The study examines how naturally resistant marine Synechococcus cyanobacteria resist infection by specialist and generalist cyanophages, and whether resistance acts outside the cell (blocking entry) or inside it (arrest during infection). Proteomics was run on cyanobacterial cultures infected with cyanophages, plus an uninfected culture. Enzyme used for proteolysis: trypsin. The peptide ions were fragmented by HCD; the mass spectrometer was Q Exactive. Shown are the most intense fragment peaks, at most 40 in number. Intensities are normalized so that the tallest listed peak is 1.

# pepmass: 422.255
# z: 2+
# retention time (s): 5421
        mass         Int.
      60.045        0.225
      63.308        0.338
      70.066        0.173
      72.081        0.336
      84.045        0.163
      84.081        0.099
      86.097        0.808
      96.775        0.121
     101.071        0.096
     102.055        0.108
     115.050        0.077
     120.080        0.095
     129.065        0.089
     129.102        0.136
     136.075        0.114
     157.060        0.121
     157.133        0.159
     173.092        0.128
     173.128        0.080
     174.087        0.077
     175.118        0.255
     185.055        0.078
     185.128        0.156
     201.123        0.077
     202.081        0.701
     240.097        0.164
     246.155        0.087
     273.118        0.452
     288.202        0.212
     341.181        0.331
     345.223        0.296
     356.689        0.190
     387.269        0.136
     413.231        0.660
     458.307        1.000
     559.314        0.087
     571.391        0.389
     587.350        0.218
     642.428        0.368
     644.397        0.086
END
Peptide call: SNAILVAR
Match probability: 99%
Runners-up: nothing close
Monoisotopic mass: 842.4974 Da | Share of listed intensity explained: 57% | Residues the ladder does not order: S1-N2
Assigned peaks:
* 458.307 = y4+
* 86.097 = immonium L/I
* 202.081 = b2+
* 273.118 = b3+
* 571.391 = y5+
* 642.428 = y6+
* 72.081 = immonium V
* 345.223 = y3+
* 175.118 = y1+
* 60.045 = a1+
* 157.133 = internal AI-CO
* 185.128 = internal AI
* 246.155 = y2+
* 185.055 = b2-NH3+
* 174.087 = a2+